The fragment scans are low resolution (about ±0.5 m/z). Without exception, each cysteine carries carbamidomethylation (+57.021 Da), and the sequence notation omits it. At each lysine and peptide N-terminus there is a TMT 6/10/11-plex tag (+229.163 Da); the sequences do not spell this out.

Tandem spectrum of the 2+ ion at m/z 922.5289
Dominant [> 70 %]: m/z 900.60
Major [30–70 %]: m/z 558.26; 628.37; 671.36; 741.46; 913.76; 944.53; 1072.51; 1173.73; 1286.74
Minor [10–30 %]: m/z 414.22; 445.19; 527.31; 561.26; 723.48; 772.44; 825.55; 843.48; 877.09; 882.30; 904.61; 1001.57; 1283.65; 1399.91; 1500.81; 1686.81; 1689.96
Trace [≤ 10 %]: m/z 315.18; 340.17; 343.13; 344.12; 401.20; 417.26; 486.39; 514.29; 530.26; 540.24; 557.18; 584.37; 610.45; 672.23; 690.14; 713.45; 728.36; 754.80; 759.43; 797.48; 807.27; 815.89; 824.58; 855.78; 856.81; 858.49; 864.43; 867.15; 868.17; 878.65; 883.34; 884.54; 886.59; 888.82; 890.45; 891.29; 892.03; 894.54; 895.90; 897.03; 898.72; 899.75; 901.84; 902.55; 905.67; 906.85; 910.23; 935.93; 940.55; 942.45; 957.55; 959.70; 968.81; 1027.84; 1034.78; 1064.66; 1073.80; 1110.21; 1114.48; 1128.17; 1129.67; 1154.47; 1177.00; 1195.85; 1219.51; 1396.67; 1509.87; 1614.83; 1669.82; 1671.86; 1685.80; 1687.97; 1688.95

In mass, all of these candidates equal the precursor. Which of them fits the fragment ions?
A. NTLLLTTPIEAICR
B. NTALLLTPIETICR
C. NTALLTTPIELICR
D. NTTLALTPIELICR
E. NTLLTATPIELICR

Result: E, NTLLTATPIELICR.

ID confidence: confident
Identified fragments:
a2+ 417.26
b2+ 445.19
a3+ 530.26
b3-H2O+ 540.24
b3+ 558.26
y4+ 561.26
b4+ 671.36
b5+ 772.44
b6-H2O+ 825.55
b6+ 843.48
y7+ 900.60
precursor-H2O++ 913.76
b7+ 944.53
y8+ 1001.57
y9+ 1072.51
y10+ 1173.73
b10+ 1283.65
y11+ 1286.74
b11+ 1396.67
y12+ 1399.91
y13+ 1500.81
b12+ 1509.87
b13+ 1669.82